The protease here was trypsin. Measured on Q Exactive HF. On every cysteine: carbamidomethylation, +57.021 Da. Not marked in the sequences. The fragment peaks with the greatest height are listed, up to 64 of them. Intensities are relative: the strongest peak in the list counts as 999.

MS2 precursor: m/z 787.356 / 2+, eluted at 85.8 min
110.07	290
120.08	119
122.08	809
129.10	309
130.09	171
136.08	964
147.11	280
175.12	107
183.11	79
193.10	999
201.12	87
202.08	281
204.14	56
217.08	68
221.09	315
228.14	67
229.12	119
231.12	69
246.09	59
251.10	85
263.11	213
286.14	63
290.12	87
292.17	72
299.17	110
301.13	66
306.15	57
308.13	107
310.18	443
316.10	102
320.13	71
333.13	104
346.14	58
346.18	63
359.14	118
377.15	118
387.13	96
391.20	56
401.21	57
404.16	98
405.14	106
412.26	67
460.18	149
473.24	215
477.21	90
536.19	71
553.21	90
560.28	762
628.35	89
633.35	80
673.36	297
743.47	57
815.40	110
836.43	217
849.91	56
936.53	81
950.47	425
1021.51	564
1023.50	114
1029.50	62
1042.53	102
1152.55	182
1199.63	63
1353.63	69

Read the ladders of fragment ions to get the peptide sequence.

With a charge of 2+, the precursor at m/z 787.356 amounts to 1572.697 Da as a neutral molecule.

We read the y series from the C-terminus, starting from water plus a proton (19.018):
y1 147.11: +128.09 = K
y2 310.18: +163.07 = Y
y3 473.24: +163.06 = Y
y4 560.28: +87.04 = S
y5 673.36: +113.08 = L/I
y6 836.43: +163.07 = Y
y7 950.47: +114.04 = N
y8 1021.51: +71.04 = A
y9 1152.55: +131.04 = M
y11 1353.63: +201.08 = a gap that could be N + S
The last y ion falls 220.07 short of MH+, which corresponds to a gap that could be G + Y

b ladder as read from the N-terminus, with a proton (1.007) as the base:
b2 221.09: +220.08 = a gap that could be G + Y
b3 308.13: +87.04 = S
b5 553.21: +245.08 = a gap that could be M + N

Given the precursor mass, the b ion at 308.13 and the y ion at 1152.55 break bonds that are 114.03 apart: N

These singly charged ions give only part of the sequence: {220.08}SNMANYLSYYK. Leu and Ile weigh the same, so both are written L.

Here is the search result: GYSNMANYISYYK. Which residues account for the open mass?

GY weighs 220.085, for the gap of 220.08.
The peptide's calculated mass is 1572.692 Da.

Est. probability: 0.99
Fragment annotation: 193.10 is a2 | 136.08 is imm(Y) | 560.28 is y4 | 1021.51 is y8 | 310.18 is y2 | 950.47 is y7 | 221.09 is b2 | 129.10 is y1-18 | 673.36 is y5 | 202.08 is internal SN | 147.11 is y1 | 836.43 is y6 | 473.24 is y3 | 1152.55 is y9 | 130.09 is y1-17 | 308.13 is b3 | 405.14 is b4-17 | 333.13 is internal SNM | 404.16 is b4-18 | 553.21 is b5 | 201.12 is internal IS | 290.12 is b3-18 | 251.10 is internal YS | 183.11 is internal IS-18 | 292.17 is y2-18 | 536.19 is b5-17 | 1353.63 is y11 | 246.09 is internal NM | 391.20 is internal NYI